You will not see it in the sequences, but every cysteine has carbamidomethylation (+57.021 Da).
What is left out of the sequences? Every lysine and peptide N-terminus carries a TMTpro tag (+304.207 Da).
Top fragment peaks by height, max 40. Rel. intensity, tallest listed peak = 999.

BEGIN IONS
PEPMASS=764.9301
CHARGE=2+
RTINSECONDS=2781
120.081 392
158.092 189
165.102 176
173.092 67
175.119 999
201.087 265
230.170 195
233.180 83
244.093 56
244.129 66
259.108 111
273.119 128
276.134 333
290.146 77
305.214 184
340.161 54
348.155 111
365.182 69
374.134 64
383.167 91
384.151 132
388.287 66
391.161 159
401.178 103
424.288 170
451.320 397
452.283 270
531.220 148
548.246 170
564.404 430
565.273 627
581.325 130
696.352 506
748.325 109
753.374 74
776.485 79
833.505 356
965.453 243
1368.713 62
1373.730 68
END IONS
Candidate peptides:
- FEDGPDLK: near certain
Theoretical neutral mass: 1527.8430 Da; Precursor error: +1.7 ppm; Bond coverage: 6 of 7; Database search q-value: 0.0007; Observed mass: 1527.846 Da
Peak labels:
120.08 → immonium F
305.21 → tag ion
424.29 → a1
451.32 → y1
452.28 → b1
564.40 → y2
581.33 → b2
696.35 → b3
753.37 → b4
776.49 → y4
833.51 → y5
965.45 → b6

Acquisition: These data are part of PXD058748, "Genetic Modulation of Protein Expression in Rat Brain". This one is from Rattus norvegicus. Sample conditions: material: whole brain. Cleaved with trypsin. For these measurements the instrument was Orbitrap Fusion and fragmentation was done by HCD.